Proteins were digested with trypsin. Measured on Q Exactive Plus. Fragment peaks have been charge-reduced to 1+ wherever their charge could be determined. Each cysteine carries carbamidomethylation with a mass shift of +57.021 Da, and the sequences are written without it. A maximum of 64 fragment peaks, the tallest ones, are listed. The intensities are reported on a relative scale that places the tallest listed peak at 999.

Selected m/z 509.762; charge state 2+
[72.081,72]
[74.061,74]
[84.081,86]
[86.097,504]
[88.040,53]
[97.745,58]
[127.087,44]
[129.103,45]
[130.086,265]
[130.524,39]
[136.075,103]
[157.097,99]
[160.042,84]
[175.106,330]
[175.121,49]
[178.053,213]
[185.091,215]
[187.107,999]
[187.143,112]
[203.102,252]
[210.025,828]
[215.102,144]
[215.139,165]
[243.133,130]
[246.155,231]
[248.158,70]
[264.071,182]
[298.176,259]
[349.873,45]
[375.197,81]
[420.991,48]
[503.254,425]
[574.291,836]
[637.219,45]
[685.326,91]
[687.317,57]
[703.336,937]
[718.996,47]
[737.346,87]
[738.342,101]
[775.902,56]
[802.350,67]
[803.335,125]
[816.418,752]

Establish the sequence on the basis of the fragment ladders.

With a charge of 2+, the precursor at m/z 509.762 amounts to 1017.509 Da as a neutral molecule.

For the y series, read from the C-terminus and start from water plus a proton (19.018):
y1 175.121: +156.103 = R
y2 246.155: +71.034 = A
y3 375.197: +129.042 = E
y ion 503.254: +128.057 = a gap that may be Q, or A + G (this step gives no order)
y ion 574.291: +71.037 = A
y ion 703.336: +129.045 = E
y ion 816.418: +113.082 = L/I
Intact peptide (MH+) less the final y ion: 202.10 = possibly T + T

What the steps support is [202.10]LEA[128.057]EAR; they leave the rest open. Leu and Ile weigh the same, so both are written L.

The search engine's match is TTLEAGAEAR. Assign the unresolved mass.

TT weighs 202.095, for the gap of 202.10.
GA weighs 128.059, for the gap of 128.057.
Calculated mass 1017.509 Da; observed 1017.509 Da.

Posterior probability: 99%
Explained peaks: 74.061 (a(1)), 86.097 (imm(L/I)), 175.106 (a(2)), 175.121 (y(1)), 185.091 (b(2)-H2O), 187.143 (int. TL-CO), 203.102 (b(2)), 215.139 (int. TL), 243.133 (int. LE), 246.155 (y(2)), 298.176 (b(3)-H2O), 375.197 (y(3)), 503.254 (y(5)), 574.291 (y(6)), 685.326 (y(7)-H2O), 703.336 (y(7)), 816.418 (y(8))